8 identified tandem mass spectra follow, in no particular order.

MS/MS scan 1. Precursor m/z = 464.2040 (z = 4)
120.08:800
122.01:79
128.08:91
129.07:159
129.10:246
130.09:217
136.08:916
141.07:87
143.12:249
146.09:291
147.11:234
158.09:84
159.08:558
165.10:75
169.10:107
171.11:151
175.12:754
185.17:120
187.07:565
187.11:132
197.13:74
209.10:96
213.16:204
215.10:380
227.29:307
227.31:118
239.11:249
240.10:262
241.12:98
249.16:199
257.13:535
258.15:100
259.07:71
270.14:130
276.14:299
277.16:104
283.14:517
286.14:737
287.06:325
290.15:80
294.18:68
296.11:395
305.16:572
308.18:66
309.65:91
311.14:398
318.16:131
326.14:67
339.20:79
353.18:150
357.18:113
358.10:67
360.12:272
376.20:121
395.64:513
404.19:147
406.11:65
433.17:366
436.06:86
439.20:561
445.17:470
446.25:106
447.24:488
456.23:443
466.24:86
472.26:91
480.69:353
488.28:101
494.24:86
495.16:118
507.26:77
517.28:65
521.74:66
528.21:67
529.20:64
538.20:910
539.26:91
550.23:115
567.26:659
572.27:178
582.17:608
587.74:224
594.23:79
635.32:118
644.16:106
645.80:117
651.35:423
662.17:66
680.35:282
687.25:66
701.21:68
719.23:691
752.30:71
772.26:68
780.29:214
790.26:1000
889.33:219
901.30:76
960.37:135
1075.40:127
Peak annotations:
  147.11 y1 +K
  296.11 y2 +C(+45.99)
  433.17 y3 +H
  582.17 y4 +C(+45.99)
  719.23 y5 +H
  360.12 y5++
  790.26 y6 +A
  395.64 y6++
  889.33 y7 +V
  445.17 y7++
  960.37 y8 +A
  480.69 y8++
  1075.40 y9 +D
  538.20 y9++
  587.74 y10++ +V
  311.14 b2 +YF
  439.20 b3 +Q
  567.26 b4 +Q
  680.35 b5 +L
  129.10 y1-H2O
  130.09 y1-NH3
  529.20 y9-H2O++
  550.23 b4-NH3
  283.14 a2
  539.26 a4
  143.12 internal AV-CO
  159.08 internal DA-CO
  171.11 internal AV
  185.17 internal LV-CO
  187.07 internal DA
  187.11 internal VD-CO
  209.10 internal AH
  213.16 internal LV
  215.10 internal VD
  257.13 internal QQ
  259.07 internal HC(+45.99)-CO
  276.14 internal FQ
  286.14 internal VDA
  287.06 internal HC(+45.99)
  308.18 internal VAH
  357.18 internal DAVA
  358.10 internal AHC(+45.99)
  404.19 internal FQQ
  436.06 internal C(+45.99)HC(+45.99)
  495.16 internal AHC(+45.99)H
  517.28 internal FQQL
  120.08 immonium F
  136.08 immonium Y
Sequence: YFQQLVDAVAHC(+45.99)HC(+45.99)K - high
Measured neutral mass: 1852.787 Da | Stretches of unproven order: Y1-F2

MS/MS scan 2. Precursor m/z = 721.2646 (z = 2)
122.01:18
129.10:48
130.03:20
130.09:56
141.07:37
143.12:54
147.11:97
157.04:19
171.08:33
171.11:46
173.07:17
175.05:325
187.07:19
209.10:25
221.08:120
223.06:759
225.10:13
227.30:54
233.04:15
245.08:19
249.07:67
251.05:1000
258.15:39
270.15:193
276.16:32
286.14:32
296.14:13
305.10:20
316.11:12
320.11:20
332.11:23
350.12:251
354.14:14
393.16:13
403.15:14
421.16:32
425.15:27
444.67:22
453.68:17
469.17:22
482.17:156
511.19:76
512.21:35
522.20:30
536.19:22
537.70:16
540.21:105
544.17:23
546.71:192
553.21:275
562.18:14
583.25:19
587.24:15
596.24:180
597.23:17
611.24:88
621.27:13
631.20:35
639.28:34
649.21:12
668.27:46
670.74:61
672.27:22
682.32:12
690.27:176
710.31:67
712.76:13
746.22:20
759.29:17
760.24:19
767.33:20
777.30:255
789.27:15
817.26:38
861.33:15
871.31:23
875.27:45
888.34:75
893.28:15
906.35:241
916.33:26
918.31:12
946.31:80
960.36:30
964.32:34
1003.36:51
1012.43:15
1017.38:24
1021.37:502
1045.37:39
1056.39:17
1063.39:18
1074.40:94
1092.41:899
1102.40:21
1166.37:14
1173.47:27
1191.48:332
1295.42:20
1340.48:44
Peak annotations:
  147.11 y1 +K
  276.16 y2 +E
  425.15 y3 +C(+45.99)
  482.17 y4 +G
  553.21 y5 +A
  690.27 y6 +H
  777.30 y7 +S
  906.35 y8 +E
  453.68 y8++
  1021.37 y9 +D
  511.19 y9++
  1092.41 y10 +A
  546.71 y10++
  1191.48 y11 +V
  596.24 y11++
  1340.48 y12 +C(+45.99)
  670.74 y12++
  251.05 b2 +TC(+45.99)
  350.12 b3 +V
  421.16 b4 +A
  536.19 b5 +D
  960.36 b9
  1017.38 b10 +G
  1166.37 b11 +C(+45.99)
  1295.42 b12 +E
  129.10 y1-H2O
  130.09 y1-NH3
  258.15 y2-H2O
  672.27 y6-H2O
  759.29 y7-H2O
  888.34 y8-H2O
  444.67 y8-H2O++
  1003.36 y9-H2O
  1074.40 y10-H2O
  537.70 y10-H2O++
  1173.47 y11-H2O
  587.24 y11-H2O++
  233.04 b2-H2O
  332.11 b3-H2O
  403.15 b4-H2O
  871.31 b8-H2O
  223.06 a2
  393.16 a4
  143.12 internal VA-CO
  171.11 internal VA
  187.07 internal AD
  209.10 internal HA
  221.08 internal C(+45.99)V-CO
  225.10 internal SH
  245.08 internal DE
  249.07 internal C(+45.99)V
  286.14 internal VAD
  296.14 internal SHA
  316.11 internal ADE
  320.11 internal C(+45.99)VA
  354.14 internal ESH
  469.17 internal DESH
Sequence: TC(+45.99)VADESHAGC(+45.99)EK - high
Measured neutral mass: 1440.515 Da | Stretches of unproven order: none

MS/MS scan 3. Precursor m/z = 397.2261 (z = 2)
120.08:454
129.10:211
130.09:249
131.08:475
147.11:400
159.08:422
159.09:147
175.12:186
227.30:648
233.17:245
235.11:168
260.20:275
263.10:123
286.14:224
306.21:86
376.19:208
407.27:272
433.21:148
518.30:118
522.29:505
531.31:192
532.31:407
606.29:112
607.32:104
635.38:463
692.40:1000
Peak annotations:
  147.11 y1 +K
  260.20 y2 +L
  407.27 y3 +F
  522.29 y4 +D
  635.38 y5 +L
  692.40 y6 +G
  159.08 b2 +TG
  129.10 y1-H2O
  130.09 y1-NH3
  131.08 a2
  235.11 internal DF-CO
  263.10 internal DF
  286.14 internal GLD
  376.19 internal LDF
  433.21 internal GLDF
  120.08 immonium F
Sequence: TGLDFLK - fairly high; or TGIDFIK - very low
Measured neutral mass: 792.438 Da | Stretches of unproven order: none

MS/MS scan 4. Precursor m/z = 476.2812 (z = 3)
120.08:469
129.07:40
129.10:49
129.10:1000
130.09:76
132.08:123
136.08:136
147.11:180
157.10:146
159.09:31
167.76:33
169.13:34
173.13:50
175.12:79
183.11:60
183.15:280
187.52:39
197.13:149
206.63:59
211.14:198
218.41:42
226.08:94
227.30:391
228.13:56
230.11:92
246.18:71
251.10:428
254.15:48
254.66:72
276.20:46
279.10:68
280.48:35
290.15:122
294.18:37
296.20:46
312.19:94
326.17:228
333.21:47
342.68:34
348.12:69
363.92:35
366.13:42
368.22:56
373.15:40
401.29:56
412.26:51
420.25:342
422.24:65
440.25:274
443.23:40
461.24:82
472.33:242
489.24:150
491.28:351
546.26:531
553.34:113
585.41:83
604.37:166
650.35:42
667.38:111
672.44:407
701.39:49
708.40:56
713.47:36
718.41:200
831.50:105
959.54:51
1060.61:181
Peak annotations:
  147.11 y1 +K
  246.18 y2 +V
  333.21 y3 +S
  420.25 y4 +S
  491.28 y5 +A
  604.37 y6 +L
  718.41 y7 +N
  831.50 y8 +L
  1060.61 y10 +TQ
  157.10 b2 +GV
  254.15 b3 +P
  130.09 y1-NH3
  701.39 y7-NH3
  129.10 a2
  294.18 internal PLT-H2O
  312.19 internal PLT
  412.26 internal LNLA
  440.25 internal PLTQ
  553.34 internal PLTQL
  667.38 internal PLTQLN
Sequence: GVPLTQLNLASSVK - high
Measured neutral mass: 1425.822 Da | Stretches of unproven order: G1-V2, T5-Q6

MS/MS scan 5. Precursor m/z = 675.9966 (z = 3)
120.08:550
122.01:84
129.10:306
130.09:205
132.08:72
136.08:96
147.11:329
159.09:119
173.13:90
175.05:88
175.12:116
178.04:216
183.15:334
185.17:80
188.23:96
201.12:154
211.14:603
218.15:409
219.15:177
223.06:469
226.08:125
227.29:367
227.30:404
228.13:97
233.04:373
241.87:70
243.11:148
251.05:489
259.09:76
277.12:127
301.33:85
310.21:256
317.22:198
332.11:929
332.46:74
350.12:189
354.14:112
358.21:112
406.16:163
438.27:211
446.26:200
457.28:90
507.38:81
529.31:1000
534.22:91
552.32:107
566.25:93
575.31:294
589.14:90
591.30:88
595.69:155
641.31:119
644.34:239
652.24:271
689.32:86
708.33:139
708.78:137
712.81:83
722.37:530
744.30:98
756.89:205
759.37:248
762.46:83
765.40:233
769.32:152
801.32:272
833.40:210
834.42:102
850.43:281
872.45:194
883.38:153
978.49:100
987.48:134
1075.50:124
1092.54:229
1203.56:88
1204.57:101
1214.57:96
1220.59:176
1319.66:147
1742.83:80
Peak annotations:
  147.11 y1 +K
  218.15 y2 +A
  317.22 y3 +V
  446.26 y4 +E
  575.31 y5 +E
  722.37 y6 +F
  850.43 y7 +Q
  978.49 y8 +Q
  1092.54 y9 +N
  1220.59 y10 +Q
  1319.66 y11 +V
  765.40 y13++ +PL
  251.05 b2 +C(+45.99)T
  350.12 b3 +V
  129.10 y1-H2O
  130.09 y1-NH3
  201.12 y2-NH3
  833.40 y7-NH3
  1075.50 y9-NH3
  1203.56 y10-NH3
  756.89 y13-NH3++
  233.04 b2-H2O
  332.11 b3-H2O
  689.32 b6-H2O
  122.01 a1
  223.06 a2
  183.15 internal PL-CO
  211.14 internal PL
  228.13 internal VQ
  243.11 internal QN
  259.09 internal EE
  277.12 internal FE
  310.21 internal PLV
  358.21 internal FPL
  406.16 internal FEE
  438.27 internal PLVQ
  457.28 internal VFPL
  534.22 internal QFEE
  552.32 internal PLVQN
  120.08 immonium F
  1204.57 y10-NH3 isotope
Sequence: C(+45.99)TVFPLVQNQQFEEVAK - high
Measured neutral mass: 2024.968 Da | Stretches of unproven order: C1-T2, P5-L6

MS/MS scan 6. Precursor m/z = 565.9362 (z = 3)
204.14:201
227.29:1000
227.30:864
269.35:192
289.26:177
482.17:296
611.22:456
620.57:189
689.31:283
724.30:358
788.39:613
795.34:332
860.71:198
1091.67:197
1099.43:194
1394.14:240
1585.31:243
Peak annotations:
  204.14 y2 +GK
  482.17 y4 +C(+45.99)E
  611.22 y5 +E
  724.30 y6 +L
  795.34 y7 +A
  788.39 b7
  689.31 internal PFISED
Sequence: VPFISEDIALEC(+45.99)EGK - fairly high
Measured neutral mass: 1694.787 Da | Stretches of unproven order: V1-D7, C12-E13, G14-K15

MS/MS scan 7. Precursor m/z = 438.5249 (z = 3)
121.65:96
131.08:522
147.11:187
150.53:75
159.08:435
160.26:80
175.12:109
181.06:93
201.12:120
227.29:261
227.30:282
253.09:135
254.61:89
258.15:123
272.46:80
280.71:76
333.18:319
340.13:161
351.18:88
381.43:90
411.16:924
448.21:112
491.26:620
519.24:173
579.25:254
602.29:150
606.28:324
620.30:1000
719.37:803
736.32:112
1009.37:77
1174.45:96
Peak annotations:
  147.11 y1 +K
  333.18 y3 +GE
  448.21 y4 +D
  519.24 y5 +A
  606.28 y6 +S
  253.09 b2 +HD
  340.13 b3 +S
  411.16 b4 +A
  254.61 b5++ +P
  579.25 b6 +A
  258.15 y2-H2O
Sequence: HDSAPAESADGEK - high
Measured neutral mass: 1312.553 Da | Stretches of unproven order: H1-D2, G11-E12

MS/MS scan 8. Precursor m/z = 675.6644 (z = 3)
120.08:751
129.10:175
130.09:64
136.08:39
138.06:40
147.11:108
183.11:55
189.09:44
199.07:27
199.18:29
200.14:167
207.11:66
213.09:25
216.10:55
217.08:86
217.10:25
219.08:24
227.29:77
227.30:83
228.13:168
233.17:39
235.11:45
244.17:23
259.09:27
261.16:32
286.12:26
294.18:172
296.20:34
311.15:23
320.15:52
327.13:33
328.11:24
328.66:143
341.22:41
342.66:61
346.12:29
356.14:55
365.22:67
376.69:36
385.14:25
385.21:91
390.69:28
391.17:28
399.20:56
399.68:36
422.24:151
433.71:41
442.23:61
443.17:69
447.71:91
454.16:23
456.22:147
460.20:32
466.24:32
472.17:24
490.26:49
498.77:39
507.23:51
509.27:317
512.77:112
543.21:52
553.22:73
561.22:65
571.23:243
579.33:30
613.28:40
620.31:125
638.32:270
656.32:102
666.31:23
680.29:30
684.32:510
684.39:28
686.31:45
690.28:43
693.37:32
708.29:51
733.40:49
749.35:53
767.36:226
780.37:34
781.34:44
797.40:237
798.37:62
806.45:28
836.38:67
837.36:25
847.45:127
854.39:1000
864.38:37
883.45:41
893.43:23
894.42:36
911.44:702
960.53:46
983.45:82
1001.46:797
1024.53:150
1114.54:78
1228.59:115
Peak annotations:
  147.11 y1 +K
  294.18 y2 +F
  365.22 y3 +A
  183.11 y3++
  422.24 y4 +G
  509.27 y5 +S
  638.32 y6 +E
  767.36 y7 +E
  854.39 y8 +S
  1001.46 y9 +F
  1114.54 y10 +I
  1228.59 y11 +N
  219.08 b2 +AM(+15.99)
  356.14 b3 +H
  443.17 b4 +S
  571.23 b5 +Q
  286.12 b5++
  684.32 b6 +I
  342.66 b6++
  797.40 b7 +L
  399.20 b7++
  911.44 b8 +N
  456.22 b8++
  1024.53 b9 +I
  512.77 b9++
  129.10 y1-H2O
  130.09 y1-NH3
  311.15 y6-NH3++
  749.35 y7-H2O
  836.38 y8-H2O
  837.36 y8-NH3
  983.45 y9-H2O
  507.23 b5-CH4SO
  553.22 b5-H2O
  620.31 b6-CH4SO
  666.31 b6-H2O
  733.40 b7-CH4SO
  780.37 b7-NH3
  390.69 b7-NH3++
  847.45 b8-CH4SO
  893.43 b8-H2O
  894.42 b8-NH3
  447.71 b8-NH3++
  960.53 b9-CH4SO
  656.32 a6
  883.45 a8
  189.09 internal SE-CO
  199.07 internal SE-H2O
  200.14 internal LN-CO
  207.11 internal FS-CO
  216.10 internal SQ
  217.08 internal SE
  217.10 internal FS-H2O
  228.13 internal LN
  233.17 internal IF-CO
  235.11 internal FS
  259.09 internal EE
  261.16 internal IF
  328.11 internal SEE-H2O
  341.22 internal ILN
  346.12 internal SEE
  466.24 internal HSQI
  120.08 immonium F
Sequence: AM(+15.99)HSQILNIFSEESGAFK - high
Measured neutral mass: 2023.971 Da | Stretches of unproven order: A1-M2

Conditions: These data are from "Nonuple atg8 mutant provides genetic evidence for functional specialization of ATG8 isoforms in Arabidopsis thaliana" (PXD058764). The sample material stems from Arabidopsis thaliana. The sample: strain: Col-0; material: seedlings, 7-day-old; extract: streptavidin pull-down of biotinylated proteins, on-bead trypsin digest. The proteins had been digested by trypsin. Instrument used: Orbitrap Exploris 480. Fragmentation used: HCD.